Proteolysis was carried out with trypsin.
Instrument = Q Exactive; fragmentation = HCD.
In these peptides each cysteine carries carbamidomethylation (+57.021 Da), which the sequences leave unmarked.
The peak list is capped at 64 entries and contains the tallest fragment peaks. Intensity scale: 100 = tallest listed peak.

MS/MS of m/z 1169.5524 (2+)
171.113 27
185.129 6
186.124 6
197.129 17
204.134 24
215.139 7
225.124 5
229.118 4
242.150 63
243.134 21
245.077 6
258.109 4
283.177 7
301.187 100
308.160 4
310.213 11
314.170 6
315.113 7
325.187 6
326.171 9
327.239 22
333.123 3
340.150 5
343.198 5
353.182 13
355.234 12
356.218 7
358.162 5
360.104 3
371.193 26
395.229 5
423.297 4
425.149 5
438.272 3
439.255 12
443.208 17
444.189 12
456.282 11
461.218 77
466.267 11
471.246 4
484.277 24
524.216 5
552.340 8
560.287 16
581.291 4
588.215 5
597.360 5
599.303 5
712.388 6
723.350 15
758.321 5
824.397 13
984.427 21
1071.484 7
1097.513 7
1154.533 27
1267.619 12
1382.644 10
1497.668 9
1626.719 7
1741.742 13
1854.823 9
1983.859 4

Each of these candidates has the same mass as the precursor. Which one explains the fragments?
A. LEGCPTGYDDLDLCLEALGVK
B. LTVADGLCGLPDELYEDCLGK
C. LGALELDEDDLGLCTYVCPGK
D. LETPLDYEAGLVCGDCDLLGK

The answer is C, LGALELDEDDLGLCTYVCPGK.

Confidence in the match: 0.99
Interpreted peaks: b2 (171.11) | internal AL (185.13) | y2-H2O (186.12) | y2 (204.13) | internal LE-CO (215.14) | internal LE-H2O (225.12) | internal LD (229.12) | b3 (242.15) | internal LE (243.13) | internal DE (245.08) | y3-H2O (283.18) | y3 (301.19) | internal ALE (314.17) | internal CPG (315.11) | a4 (327.24) | internal ELD-H2O (340.15) | b4 (355.23) | internal LEL (356.22) | internal ELD (358.16) | internal DED (360.10) | internal GALE (371.19) | internal CTY (425.15) | y4-H2O (443.21) | y4-NH3 (444.19) | a5 (456.28) | y4 (461.22) | b5-H2O (466.27) | internal LELD (471.25) | b5 (484.28) | internal CTYV (524.22) | y5 (560.29) | b6 (597.36) | b7 (712.39) | y6 (723.35) | y7 (824.40) | y8 (984.43) | b10 (1071.48) | y9 (1097.51) | y10 (1154.53) | y11 (1267.62) | y12 (1382.64) | y13 (1497.67) | y14 (1626.72) | y15 (1741.74) | y16 (1854.82) | y17 (1983.86)